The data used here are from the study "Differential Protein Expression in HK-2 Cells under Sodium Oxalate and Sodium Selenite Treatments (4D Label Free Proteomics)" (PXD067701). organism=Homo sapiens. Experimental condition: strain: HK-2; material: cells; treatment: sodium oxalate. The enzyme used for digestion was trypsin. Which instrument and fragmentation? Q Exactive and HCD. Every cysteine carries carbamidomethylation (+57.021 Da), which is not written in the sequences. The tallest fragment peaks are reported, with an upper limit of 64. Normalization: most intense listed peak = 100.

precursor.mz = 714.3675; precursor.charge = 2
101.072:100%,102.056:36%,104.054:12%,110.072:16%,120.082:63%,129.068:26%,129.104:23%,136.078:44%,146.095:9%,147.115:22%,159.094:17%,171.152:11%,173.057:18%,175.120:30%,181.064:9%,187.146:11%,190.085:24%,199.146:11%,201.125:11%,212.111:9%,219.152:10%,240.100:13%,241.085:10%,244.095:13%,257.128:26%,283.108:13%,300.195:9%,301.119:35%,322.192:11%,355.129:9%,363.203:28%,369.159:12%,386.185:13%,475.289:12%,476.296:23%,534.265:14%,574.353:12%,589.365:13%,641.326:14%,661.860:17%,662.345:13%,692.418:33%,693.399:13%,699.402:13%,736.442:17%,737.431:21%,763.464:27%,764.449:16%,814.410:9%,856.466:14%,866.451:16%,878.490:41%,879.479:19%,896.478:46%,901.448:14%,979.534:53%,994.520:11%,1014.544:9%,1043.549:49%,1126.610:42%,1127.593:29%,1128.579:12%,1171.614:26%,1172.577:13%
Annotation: y1 +R 175.12, y3 +ST 363.20, y4 +L 476.30, y5 +L 589.37, y6 +F 736.44, y7 +C 896.48, y8 +F 1043.55, y9 +Q 1171.61, b2 +GA 129.07, b3 +Q 257.13, y10-H2O++ 641.33, b3-NH3 240.10, a2 101.07, immonium F 120.08
Shortlist: {"GAQQFCFLLSTR": "very high"}
Modified residues: only the fixed ones
Precursor error: +12.4 ppm
Matched intensity: 35%
Bond coverage: 9 of 11
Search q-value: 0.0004